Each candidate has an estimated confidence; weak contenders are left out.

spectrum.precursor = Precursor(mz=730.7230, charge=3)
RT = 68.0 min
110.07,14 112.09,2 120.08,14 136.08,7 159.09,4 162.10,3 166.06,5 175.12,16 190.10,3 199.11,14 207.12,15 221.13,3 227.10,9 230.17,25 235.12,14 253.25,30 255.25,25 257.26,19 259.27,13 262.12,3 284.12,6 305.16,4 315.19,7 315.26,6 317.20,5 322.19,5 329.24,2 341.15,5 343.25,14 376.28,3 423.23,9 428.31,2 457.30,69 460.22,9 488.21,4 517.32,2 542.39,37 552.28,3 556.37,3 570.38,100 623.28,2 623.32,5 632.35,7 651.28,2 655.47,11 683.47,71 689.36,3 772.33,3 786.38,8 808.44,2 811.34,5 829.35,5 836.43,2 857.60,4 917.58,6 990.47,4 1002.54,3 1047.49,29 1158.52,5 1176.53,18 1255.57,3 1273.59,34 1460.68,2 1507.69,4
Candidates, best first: {"[TMT6plex]-LNLLPHPEGGFYAETFR": 0.99}
Mods: a TMT 6/10/11-plex tag on the N-terminus
Molecular formula: C100[13C]4H153N24[15N]O27
Error: -0.0 ppm
Matched intensity: 77%
Backbone bonds with an ion: 13 of 16
Taxon: Pisum sativum
Measured neutral mass: 2189.147 Da
Order not fixed by the main ion series: P5-H6, G10-F11, Y12-A13
Peaks accounted for: {"570.38": "b3", "683.47": "b4", "457.30": "b2", "542.39": "a3", "1273.59": "y11", "1047.49": "y9", "230.17": "whole tag", "1176.53": "y10", "175.12": "y1", "207.12": "internal PH-CO", "343.25": "b1", "235.12": "internal PH", "199.11": "internal PE-CO", "120.08": "imm F", "110.07": "imm H", "655.47": "a4", "227.10": "internal PE", "423.23": "y3", "786.38": "y6", "136.08": "imm Y", "315.26": "a1", "284.12": "internal PEG", "917.58": "b6", "341.15": "internal PEGG", "1158.52": "y10-H2O", "322.19": "y2", "990.47": "y8", "1507.69": "y13", "305.16": "y2-NH3", "488.21": "internal PEGGF", "552.28": "y4", "262.12": "internal GGF", "1255.57": "y11-H2O", "112.09": "imm R-NH3", "651.28": "internal PEGGFY"}

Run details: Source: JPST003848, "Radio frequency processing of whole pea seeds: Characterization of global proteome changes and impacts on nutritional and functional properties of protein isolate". This one is from Lathyrus oleraceus subsp. oleraceus. Sample details: material: seed protein isolate. The protease here was trypsin. Tandem mass spectra were obtained on Q Exactive.